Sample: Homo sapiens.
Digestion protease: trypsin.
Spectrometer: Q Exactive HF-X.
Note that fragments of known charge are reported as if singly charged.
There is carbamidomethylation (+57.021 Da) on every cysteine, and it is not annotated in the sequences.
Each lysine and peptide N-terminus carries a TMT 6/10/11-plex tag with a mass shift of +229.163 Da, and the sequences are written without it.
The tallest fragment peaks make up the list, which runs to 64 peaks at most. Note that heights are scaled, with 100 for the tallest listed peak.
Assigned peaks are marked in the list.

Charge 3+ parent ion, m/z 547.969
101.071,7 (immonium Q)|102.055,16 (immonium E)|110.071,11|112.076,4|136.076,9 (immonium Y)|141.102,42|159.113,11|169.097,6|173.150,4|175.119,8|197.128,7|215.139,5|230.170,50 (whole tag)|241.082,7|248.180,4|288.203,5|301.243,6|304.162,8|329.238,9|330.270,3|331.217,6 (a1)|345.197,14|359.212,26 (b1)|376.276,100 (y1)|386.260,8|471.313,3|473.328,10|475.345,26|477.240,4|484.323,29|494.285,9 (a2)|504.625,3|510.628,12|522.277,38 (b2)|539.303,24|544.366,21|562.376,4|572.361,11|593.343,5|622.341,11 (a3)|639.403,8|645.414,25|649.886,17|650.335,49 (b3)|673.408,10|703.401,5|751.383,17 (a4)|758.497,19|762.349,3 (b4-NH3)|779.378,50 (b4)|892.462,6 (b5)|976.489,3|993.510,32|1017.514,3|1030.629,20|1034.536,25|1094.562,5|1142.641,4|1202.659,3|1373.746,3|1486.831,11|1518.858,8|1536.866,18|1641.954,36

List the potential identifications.
EYQELM(ox)NIK
Estimated probability: 99%

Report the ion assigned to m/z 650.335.
At m/z 650.335 the ion is b3, which denotes the first 3 residues (EYQ), charge 1+.

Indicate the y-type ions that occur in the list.
y1.

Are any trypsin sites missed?
None present.

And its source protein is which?
Keratin, type II cytoskeletal 75 (KRT75, O95678), residues 433 to 441.